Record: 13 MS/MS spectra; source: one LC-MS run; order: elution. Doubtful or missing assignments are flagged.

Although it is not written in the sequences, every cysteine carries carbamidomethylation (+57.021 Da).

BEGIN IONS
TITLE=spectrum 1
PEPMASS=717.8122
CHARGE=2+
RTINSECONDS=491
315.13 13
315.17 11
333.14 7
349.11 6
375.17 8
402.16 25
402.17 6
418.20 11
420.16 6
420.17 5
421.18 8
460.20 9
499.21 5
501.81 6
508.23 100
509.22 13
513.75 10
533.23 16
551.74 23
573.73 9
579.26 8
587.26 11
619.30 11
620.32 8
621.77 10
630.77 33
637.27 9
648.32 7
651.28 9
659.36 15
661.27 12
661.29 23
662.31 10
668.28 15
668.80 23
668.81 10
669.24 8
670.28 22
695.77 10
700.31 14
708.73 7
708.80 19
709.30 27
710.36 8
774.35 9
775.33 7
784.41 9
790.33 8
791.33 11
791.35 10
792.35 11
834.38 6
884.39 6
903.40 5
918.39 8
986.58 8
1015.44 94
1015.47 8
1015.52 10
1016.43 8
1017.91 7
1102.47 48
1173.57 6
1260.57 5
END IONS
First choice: SSSASPQEQDQDR 99%
Calculated mass: 1433.6019 Da | Error: +5.6 ppm | Explained intensity: 54% | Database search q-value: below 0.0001 | From protein: DNA-directed RNA polymerase, mitochondrial (POLRMT, O00411) | Residues: 41-53 | Taxon: Homo sapiens
Peaks accounted for: 315.13 = b4-H2O; 333.14 = b4; 402.16 = b5-H2O; 418.20 = y3; 420.17 = b5; 499.21 = b6-H2O; 508.23 = y8++; 533.23 = y4; 551.74 = y9++; 587.26 = y10++; 621.77 = y11-H2O++; 630.77 = y11++; 661.29 = y5; 708.80 = prec-H2O++; 709.30 = prec-NH3++; 790.33 = y6; 918.39 = y7; 1015.44 = y8; 1102.47 = y9

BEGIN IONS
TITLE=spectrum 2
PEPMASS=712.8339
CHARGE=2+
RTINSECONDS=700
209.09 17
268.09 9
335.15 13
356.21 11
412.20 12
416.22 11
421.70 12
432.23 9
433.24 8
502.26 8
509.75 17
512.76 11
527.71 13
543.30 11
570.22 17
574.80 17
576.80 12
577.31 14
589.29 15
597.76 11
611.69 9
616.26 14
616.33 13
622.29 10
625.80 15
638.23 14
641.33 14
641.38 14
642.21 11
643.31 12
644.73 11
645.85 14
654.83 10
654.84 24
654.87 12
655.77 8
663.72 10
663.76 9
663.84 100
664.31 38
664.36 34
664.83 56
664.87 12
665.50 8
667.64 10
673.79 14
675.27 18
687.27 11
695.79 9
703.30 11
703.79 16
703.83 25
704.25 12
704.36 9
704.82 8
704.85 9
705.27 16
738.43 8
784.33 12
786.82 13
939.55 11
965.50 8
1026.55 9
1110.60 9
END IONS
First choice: SSPVNRPSS[Phospho]ATNK 60% / SSPVNRPS[Phospho]SATNK 25% / anything else 15%
The doubt is over which residue is modified.
From protein: E1A-binding protein p400 (EP400, Q96L91) | Residues: 721-733 | Taxon: Homo sapiens
Peaks accounted for (first sequence): 433.24 = y4; 502.26 = y5-H3PO4; 576.80 = y11-H3PO4++; 589.29 = y6-H3PO4; 625.80 = y11++; 641.33 = b6; 663.84 = prec-H3PO4++; 687.27 = y6; 703.83 = prec-H2O++; 784.33 = y7

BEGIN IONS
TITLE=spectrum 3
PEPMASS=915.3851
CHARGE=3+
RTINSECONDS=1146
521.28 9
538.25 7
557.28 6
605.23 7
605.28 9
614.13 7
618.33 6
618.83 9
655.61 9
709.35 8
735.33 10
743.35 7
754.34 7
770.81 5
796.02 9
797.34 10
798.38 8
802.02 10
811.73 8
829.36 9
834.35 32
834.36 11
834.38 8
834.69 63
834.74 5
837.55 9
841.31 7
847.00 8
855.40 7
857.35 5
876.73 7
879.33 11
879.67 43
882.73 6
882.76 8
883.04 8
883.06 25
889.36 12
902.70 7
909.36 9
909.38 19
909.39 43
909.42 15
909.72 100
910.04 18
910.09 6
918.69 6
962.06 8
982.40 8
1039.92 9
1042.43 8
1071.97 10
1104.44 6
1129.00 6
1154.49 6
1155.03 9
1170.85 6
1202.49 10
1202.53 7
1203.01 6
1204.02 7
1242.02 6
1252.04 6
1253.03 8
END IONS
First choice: ENPPVEDSS[Phospho]DEDDKRNQGNLYDK 45% / ENPPVEDS[Phospho]SDEDDKRNQGNLYDK 40% / anything else 15%
The doubt is over which residue is modified.
From protein: Dolichyl-diphosphooligosaccharide--protein glycosyltransferase subunit STT3B (STT3B, Q8TCJ2) | Residues: 491-513 | Taxon: Homo sapiens
Peaks accounted for (first sequence): 538.25 = internal-PPVED; 618.33 = y10++; 618.83 = y10++ M+1; 709.35 = y6; 834.35 = y21+++; 834.69 = y21+++ M+1; 855.40 = y14++; 882.73 = prec-H3PO4+++; 909.38 = prec-H2O+++; 909.72 = prec-NH3+++; 982.40 = y16++; 1039.92 = y17++; 1104.44 = y18++; 1202.49 = y20++; 1242.02 = b21++

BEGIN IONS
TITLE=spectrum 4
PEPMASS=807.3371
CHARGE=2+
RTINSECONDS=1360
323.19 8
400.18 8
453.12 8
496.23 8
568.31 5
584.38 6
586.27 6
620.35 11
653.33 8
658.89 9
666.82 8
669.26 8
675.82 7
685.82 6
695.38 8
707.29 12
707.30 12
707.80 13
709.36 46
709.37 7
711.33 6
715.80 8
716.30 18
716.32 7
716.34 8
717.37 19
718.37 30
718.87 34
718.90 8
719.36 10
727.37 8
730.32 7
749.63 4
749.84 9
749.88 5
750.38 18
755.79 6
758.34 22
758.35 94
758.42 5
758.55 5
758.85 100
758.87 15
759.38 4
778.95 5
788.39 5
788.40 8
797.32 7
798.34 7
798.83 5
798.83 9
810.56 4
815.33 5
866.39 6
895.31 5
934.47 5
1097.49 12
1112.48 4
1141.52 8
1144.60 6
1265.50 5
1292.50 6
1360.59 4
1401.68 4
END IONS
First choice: IYRS[Phospho]QS[Phospho]PHYFR 65% / IY[Phospho]RSQS[Phospho]PHYFR 15% / anything else 20%
The doubt is over which residue is modified.
Peaks accounted for (first sequence): 669.26 = y9++; 719.36 = y5; 758.35 = prec-H3PO4++; 788.39 = y6-H3PO4; 797.32 = b6-H3PO4; 798.34 = prec-H2O++; 798.83 = prec-NH3++; 798.83 = prec-H2O++ M+1; 895.31 = b6; 1292.50 = b9

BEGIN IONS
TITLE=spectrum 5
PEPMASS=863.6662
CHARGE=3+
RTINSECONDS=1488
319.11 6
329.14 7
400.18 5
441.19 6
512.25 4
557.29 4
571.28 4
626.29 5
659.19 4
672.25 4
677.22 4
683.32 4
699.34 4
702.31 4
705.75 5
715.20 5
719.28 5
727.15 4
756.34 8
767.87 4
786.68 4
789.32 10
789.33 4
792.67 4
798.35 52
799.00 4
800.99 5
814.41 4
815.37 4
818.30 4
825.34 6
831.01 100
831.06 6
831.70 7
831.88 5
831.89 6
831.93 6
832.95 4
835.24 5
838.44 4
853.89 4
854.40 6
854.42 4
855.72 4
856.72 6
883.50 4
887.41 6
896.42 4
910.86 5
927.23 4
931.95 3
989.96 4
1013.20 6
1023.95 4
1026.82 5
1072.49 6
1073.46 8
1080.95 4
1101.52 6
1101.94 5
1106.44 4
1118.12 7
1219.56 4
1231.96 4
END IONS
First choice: GS[Phospho]YGS[Phospho]DAEEEEYRQQLSEHSK 40% / GSY[Phospho]GS[Phospho]DAEEEEYRQQLSEHSK 10% / GS[Phospho]Y[Phospho]GSDAEEEEYRQQLSEHSK 10% / anything else 40%
The doubt is over which residue is modified.
Peaks accounted for (first sequence): 727.15 = b6; 831.89 = y13++; 887.41 = y14-H2O++; 896.42 = y14++; 927.23 = b8; 931.95 = y15++

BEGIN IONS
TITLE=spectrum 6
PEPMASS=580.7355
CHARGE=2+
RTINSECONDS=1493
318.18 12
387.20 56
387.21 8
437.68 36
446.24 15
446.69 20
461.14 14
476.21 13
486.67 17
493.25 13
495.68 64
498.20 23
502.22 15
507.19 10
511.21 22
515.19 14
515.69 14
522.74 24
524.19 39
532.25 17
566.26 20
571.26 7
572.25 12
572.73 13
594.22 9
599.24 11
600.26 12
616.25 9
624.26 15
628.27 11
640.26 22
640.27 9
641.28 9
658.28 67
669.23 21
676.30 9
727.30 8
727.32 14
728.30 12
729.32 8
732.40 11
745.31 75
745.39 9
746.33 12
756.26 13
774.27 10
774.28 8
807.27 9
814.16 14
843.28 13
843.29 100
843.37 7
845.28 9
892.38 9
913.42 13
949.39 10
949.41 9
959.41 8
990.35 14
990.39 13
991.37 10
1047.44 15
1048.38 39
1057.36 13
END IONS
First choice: LGFSSS[Phospho]DPDR 95%
Calculated mass: 1159.4547 Da | Error: +1.5 ppm | Explained intensity: 48% | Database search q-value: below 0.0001 | From protein: DDB1- and CUL4-associated factor 1 (DCAF1, Q9Y4B6) | Residues: 285-294 | Taxon: Homo sapiens
Peaks accounted for: 318.18 = b3; 387.20 = y3; 446.69 = y8-H3PO4++; 486.67 = y8-H2O++; 495.68 = y8++; 502.22 = y4; 515.19 = y9-H2O++; 524.19 = y9++; 571.26 = y5-H3PO4; 658.28 = y6-H3PO4; 669.23 = y5; 676.30 = b7-H3PO4; 745.31 = y7-H3PO4; 756.26 = y6; 774.27 = b7; 843.29 = y7; 892.38 = y8-H3PO4; 949.41 = y9-H3PO4; 990.35 = y8

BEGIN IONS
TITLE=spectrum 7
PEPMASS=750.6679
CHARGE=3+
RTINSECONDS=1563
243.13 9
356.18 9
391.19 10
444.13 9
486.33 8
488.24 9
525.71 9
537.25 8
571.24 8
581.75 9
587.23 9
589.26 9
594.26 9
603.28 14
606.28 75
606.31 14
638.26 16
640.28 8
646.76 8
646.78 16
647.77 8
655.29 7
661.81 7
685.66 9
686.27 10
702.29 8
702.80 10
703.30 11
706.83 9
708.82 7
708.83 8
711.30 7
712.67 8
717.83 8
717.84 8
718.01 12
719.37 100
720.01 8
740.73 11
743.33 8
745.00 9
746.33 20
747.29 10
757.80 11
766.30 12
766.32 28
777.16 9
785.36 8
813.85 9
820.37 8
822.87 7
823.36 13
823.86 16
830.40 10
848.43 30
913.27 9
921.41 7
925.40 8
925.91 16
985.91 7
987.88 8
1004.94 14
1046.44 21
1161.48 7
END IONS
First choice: LESAIHS[Phospho]PMNDQQISQESR 85% / anything else 15%
Calculated mass: 2248.9784 Da | Error: +1.6 ppm | Explained intensity: 54% | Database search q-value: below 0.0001 | From protein: Retroelement silencing factor 1 (RESF1, Q9HCM1) | Residues: 862-880 | Taxon: Homo sapiens
Peaks accounted for: 243.13 = b2; 391.19 = y3; 488.24 = y8++; 537.25 = y9-NH3++; 589.26 = y5-NH3; 594.26 = y10-NH3++; 606.28 = y5; 638.26 = b11++; 702.29 = b12++; 702.80 = b12++ M+1; 703.30 = b12++ M+2; 718.01 = prec-H3PO4+++; 719.37 = y6; 745.00 = prec-NH3+++; 757.80 = b13-NH3++; 766.32 = b13++; 813.85 = b14-H2O++; 822.87 = b14++; 823.36 = b14++ M+1; 823.86 = b14++ M+2; 830.40 = y7-NH3; 921.41 = b16-H2O++; 925.40 = y15++; 925.91 = y15++ M+1; 985.91 = b17-H2O++; 1046.44 = b9

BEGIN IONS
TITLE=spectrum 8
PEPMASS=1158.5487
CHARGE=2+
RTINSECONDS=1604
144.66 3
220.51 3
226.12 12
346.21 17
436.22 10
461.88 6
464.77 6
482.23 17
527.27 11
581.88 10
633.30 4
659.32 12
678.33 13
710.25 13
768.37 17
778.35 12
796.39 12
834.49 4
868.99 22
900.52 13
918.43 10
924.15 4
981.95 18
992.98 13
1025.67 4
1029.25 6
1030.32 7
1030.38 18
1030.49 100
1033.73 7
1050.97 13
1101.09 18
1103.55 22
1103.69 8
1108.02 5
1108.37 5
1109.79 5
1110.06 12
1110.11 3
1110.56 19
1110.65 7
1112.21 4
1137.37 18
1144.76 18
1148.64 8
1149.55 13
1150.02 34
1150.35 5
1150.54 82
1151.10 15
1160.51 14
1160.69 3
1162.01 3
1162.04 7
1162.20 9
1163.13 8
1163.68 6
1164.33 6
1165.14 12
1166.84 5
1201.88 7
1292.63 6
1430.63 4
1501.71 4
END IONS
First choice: QQPQPSQTES[Phospho]PQEAQIIQAK 90%
Calculated mass: 2315.0795 Da | Error: +1.5 ppm | Explained intensity: 27% | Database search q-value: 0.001 | From protein: G1/S-specific cyclin-E2 (CCNE2, O96020) | Residues: 12-31 | Taxon: Homo sapiens
Peaks accounted for: 346.21 = y3; 482.23 = b4; 900.52 = y8; 981.95 = y17++; 1030.49 = y18++; 1149.55 = prec-H2O++; 1150.02 = prec-NH3++; 1292.63 = y11

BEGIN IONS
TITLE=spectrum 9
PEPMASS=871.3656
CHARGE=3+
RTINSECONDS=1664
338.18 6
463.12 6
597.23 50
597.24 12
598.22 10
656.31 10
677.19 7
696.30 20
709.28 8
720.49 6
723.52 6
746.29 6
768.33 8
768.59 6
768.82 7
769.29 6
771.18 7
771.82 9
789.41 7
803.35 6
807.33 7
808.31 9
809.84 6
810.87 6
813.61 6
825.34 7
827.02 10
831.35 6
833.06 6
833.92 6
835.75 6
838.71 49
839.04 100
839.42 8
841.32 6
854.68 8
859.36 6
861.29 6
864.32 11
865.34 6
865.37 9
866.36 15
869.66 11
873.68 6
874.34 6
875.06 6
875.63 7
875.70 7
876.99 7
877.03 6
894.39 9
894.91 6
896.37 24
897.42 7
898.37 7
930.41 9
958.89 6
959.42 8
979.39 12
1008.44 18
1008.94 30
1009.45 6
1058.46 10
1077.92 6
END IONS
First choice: SHISETPLDSES[Phospho]PQQAEVS[Phospho]PDAK 65% / SHISETPLDS[Phospho]ESPQQAEVS[Phospho]PDAK 20% / anything else 15%
The doubt is over which residue is modified.
From protein: Very large A-kinase anchor protein (CRYBG3, Q68DQ2) | Residues: 618-640 | Taxon: Homo sapiens
Peaks accounted for (first sequence): 338.18 = b3; 597.23 = y5; 696.30 = y6; 807.33 = y7-H2O; 808.31 = y7-NH3; 825.34 = y7; 838.71 = prec-H3PO4+++; 839.04 = prec-H3PO4+++ M+1; 865.37 = prec-H2O+++; 874.34 = y15++; 894.39 = b16++; 896.37 = y8; 930.41 = y17-H3PO4++; 958.89 = b17++; 979.39 = y17++; 1008.44 = b18++; 1008.94 = b18++ M+1

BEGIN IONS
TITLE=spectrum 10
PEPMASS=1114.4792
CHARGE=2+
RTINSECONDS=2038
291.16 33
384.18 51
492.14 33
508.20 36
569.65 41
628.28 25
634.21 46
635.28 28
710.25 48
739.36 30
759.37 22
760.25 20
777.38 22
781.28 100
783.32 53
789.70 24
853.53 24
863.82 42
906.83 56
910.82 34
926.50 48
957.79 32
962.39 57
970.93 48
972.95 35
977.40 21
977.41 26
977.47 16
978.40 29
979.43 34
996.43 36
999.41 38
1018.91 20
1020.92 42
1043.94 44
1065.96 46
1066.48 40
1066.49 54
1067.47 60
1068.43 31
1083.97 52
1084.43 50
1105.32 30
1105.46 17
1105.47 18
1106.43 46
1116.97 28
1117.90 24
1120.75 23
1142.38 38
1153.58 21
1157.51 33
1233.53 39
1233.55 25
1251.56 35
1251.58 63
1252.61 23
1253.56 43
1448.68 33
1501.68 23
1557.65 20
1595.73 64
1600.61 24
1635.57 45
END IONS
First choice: AAECSDFPVPSAEGT[Phospho]PIQGSK 85% / anything else 15%
Calculated mass: 2226.9504 Da | Error: -3.0 ppm | Explained intensity: 18% | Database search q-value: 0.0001 | From protein: Isoform 2 of Dystonin (DST, Q03001-8) | Residues: 5031-5051 | Taxon: Homo sapiens
Peaks accounted for: 291.16 = y3; 634.21 = b6; 781.28 = b7; 977.40 = b9; 979.43 = y9-NH3; 996.43 = y9; 1067.47 = y10; 1105.47 = prec-H2O++; 1153.58 = y12-H3PO4; 1233.55 = y12-H2O; 1251.56 = y12

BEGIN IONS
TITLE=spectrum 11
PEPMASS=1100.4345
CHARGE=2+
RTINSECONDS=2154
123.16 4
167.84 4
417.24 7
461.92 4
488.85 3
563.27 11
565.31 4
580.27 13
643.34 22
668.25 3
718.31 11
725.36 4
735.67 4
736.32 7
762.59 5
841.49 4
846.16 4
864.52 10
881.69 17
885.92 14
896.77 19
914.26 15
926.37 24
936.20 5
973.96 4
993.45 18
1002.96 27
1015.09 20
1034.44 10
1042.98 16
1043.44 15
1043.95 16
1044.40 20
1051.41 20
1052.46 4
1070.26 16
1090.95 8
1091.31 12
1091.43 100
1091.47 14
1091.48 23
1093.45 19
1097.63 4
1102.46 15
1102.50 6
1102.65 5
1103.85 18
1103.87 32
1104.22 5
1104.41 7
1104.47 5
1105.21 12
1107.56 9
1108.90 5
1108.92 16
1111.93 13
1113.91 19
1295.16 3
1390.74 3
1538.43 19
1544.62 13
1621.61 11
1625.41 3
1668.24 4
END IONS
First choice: EAEHLSS[Phospho]PWGESS[Phospho]PEELR 25% / EAEHLS[Phospho]SPWGESS[Phospho]PEELR 20% / EAEHLSSPWGES[Phospho]S[Phospho]PEELR 10% / anything else 45%
The doubt is over which residue is modified.
Peaks accounted for (first sequence): 417.24 = y3; 580.27 = b5; 643.34 = y5; 736.32 = b7-H3PO4; 1091.43 = prec-H2O++

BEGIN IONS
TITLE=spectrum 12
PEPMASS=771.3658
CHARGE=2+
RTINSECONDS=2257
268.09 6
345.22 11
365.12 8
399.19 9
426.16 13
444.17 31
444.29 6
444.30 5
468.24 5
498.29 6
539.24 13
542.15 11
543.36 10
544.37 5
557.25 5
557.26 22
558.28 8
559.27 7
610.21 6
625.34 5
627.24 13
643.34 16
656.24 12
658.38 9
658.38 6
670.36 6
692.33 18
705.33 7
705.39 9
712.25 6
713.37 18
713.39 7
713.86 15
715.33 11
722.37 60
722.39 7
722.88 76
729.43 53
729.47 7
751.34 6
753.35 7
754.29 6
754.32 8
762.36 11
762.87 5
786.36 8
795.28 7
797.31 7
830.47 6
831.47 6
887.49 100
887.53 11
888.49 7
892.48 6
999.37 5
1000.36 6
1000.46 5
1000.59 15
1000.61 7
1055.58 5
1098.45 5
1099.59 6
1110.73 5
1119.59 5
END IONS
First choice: SAST[Phospho]DLGTADVVLGR 70% / SAS[Phospho]TDLGTADVVLGR 25%
The doubt is over which residue is modified.
From protein: R3H domain-containing protein 2 (R3HDM2, Q9Y2K5) | Residues: 853-867 | Taxon: Homo sapiens
Peaks accounted for (first sequence): 345.22 = y3; 444.17 = b5-H3PO4; 444.29 = y4; 542.15 = b5; 543.36 = y5; 557.26 = b6-H3PO4; 643.34 = y13-H3PO4++; 658.38 = y6; 692.33 = y13++; 712.25 = b7; 715.33 = b8-H3PO4; 722.37 = prec-H3PO4++; 722.88 = prec-H3PO4++ M+1; 729.43 = y7; 762.36 = prec-H2O++; 786.36 = b9-H3PO4; 795.28 = b8-H2O; 830.47 = y8; 831.47 = y8 M+1; 887.49 = y9; 999.37 = b10; 1000.46 = b11-H3PO4; 1000.59 = y10; 1098.45 = b11

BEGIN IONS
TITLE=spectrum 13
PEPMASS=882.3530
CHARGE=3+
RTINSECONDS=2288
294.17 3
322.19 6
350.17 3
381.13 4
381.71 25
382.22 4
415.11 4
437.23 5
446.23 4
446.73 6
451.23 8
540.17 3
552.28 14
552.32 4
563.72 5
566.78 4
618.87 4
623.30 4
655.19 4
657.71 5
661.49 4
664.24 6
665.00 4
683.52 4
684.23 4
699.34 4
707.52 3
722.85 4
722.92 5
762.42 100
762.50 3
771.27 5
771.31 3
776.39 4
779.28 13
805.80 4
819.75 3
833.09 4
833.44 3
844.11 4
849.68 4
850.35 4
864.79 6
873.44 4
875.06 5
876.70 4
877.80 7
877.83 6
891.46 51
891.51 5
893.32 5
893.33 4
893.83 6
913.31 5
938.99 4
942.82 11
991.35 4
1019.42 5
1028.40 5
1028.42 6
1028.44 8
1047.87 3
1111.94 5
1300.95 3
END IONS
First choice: EPVADEEEEDS[Phospho]DDDVEPITEFR 90%
Calculated mass: 2644.0225 Da | Error: +5.5 ppm | Explained intensity: 48% | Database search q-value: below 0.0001 | From protein: Methylosome subunit pICln (CLNS1A, P54105) | Residues: 92-113 | Taxon: Homo sapiens
Peaks accounted for: 322.19 = y2; 381.71 = y6++; 437.23 = y7-H2O++; 446.23 = y7++; 451.23 = y3; 552.28 = y4; 762.42 = y6; 849.68 = prec-H3PO4+++; 873.44 = y7-H2O; 891.46 = y7; 1028.40 = b9

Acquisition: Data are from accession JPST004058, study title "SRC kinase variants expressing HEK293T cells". The sample comes from Homo sapiens. The sample: strain: HEK293T; material: cell lysate; extract: TiO2 phosphopeptide enrichment; genotype: GFP only (control). Protease: trypsin.